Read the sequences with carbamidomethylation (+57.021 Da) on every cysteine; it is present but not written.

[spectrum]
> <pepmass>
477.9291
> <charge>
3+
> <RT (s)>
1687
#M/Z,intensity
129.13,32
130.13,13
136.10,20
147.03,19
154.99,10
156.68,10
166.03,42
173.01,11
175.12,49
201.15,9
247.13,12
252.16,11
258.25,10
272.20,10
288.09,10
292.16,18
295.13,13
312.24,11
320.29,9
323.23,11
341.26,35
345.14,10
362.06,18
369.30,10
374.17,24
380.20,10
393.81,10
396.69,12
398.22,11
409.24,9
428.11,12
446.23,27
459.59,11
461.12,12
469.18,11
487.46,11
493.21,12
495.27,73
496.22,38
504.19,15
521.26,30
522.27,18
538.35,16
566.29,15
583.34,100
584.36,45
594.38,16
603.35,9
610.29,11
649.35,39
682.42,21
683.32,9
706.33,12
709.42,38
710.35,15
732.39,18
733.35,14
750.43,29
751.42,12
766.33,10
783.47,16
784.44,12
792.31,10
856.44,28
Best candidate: K[Methyl]GSSFQTVSALHR
Probability: 0.35
Alternative assignments: n/a
Peak assignments: y5+ (583.34), b10-H2O++ (495.27), y1+ (175.12), y5+ isotope (584.36), b6+ (649.35), b5+ (521.26), b7+ (750.43), b4+ (374.17), y6+ (682.42), b7-H2O+ (732.39), y7+ (783.47), y5-NH3+ (566.29), b10++ or b5-NH3+ (504.19), y2-NH3+ (295.13), b7+ isotope (751.42), y2+ (312.24), y6+ isotope (683.32)

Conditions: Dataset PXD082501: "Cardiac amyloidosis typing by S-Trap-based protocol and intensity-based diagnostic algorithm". Origin (species): Homo sapiens. Conditions of this sample: material: endomyocardial biopsy, amyloid-rich microdissected area; clinical group: cardiac amyloidosis; extract: S-Trap tryptic digest. The enzyme used for digestion was trypsin. Setup: Orbitrap Fusion, HCD. Fragments were measured at unit resolution, so match them within 0.5 m/z.